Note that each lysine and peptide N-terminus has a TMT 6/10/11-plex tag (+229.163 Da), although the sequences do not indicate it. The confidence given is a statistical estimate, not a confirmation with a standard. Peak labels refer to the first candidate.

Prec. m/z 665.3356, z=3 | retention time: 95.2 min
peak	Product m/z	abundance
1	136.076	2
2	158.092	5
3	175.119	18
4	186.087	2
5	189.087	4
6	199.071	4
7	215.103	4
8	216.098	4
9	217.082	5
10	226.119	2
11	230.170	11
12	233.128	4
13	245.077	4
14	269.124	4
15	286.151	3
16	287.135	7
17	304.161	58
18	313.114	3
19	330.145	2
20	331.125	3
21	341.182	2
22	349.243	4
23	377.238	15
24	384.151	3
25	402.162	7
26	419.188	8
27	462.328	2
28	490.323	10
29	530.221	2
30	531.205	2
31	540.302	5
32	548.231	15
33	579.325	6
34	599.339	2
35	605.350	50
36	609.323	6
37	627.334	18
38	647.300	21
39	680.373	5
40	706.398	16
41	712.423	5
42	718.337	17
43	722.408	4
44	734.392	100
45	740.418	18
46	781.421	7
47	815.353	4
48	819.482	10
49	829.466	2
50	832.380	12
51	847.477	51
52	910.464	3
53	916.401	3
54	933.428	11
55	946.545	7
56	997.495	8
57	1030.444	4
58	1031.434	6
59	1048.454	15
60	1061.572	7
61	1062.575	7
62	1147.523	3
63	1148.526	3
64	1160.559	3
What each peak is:
175.12 → y1
304.16 → y2
419.19 → y3
548.23 → y4
647.30 → y5
718.34 → y6
832.38 → y7
933.43 → y8
1048.45 → y9
1147.52 → y10
377.24 → b1
490.32 → b2
605.35 → b3
734.39 → b4
847.48 → b5
946.55 → b6
1061.57 → b7
158.09 → y1-NH3
286.15 → y2-H2O
287.14 → y2-NH3
402.16 → y3-NH3
530.22 → y4-H2O
531.21 → y4-NH3
815.35 → y7-NH3
916.40 → y8-NH3
1030.44 → y9-H2O
1031.43 → y9-NH3
829.47 → b5-H2O
349.24 → a1
462.33 → a2
706.40 → a4
819.48 → a5
997.50 → prec++
186.09 → int(NA)
189.09 → int(DT-CO)
199.07 → int(DT-H2O)
215.10 → int(VD)
216.10 → int(TN)
217.08 → int(DT)
245.08 → int(DE)
313.11 → int(DTN-H2O)
331.13 → int(DTN)
230.17 → intact tag
1062.58 → b7 13C
1148.53 → y10 13C
Best match: FIDELVDTNAVEDER, probability 99%
Calculated monoisotopic mass: 1992.9843 Da
Intensity explained: 85%
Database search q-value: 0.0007
Species: Drosophila melanogaster
Residues whose order the peaks leave open: none

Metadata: Sampled organism(s): Drosophila melanogaster. The proteins had been digested by trypsin. Spectra from Orbitrap Fusion, fragmentation method HCD.